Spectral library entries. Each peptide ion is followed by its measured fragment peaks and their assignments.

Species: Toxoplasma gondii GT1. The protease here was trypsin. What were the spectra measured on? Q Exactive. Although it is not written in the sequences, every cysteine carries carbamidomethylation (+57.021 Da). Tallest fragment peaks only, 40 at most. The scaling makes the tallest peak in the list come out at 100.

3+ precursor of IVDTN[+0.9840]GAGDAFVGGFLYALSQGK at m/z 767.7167
1386.737|9 "y13"
1275.575|16 "b14"
1239.666|18 "y12"
1161.545|10 "b12"
1140.602|100 "y11"
1083.581|32 "y10"
1062.478|36 "b11"
1044.460|19 "b11-H2O"
1026.541|11
915.407|40 "b10"
897.389|19 "b10-H2O"
879.496|49 "y8"
850.320|10
845.382|10
844.363|16 "b9"
732.739|10
732.415|10
703.249|9
672.322|11 "b7"
609.305|9
603.345|84 "y6"
581.284|10
533.305|15
532.310|42 "y5"
435.153|10
429.233|9 "b4"
419.225|88 "y4"
416.141|10
365.182|10
348.191|10 "internal LYA"
337.186|17
332.193|14 "y3"
315.166|13 "y3-NH3"
314.181|14 "y3-H2O"
304.271|20
262.117|17 "internal GGF"
233.165|10
213.160|26 "b2"
204.134|24 "y2"
185.164|31 "a2"
Match confidence: good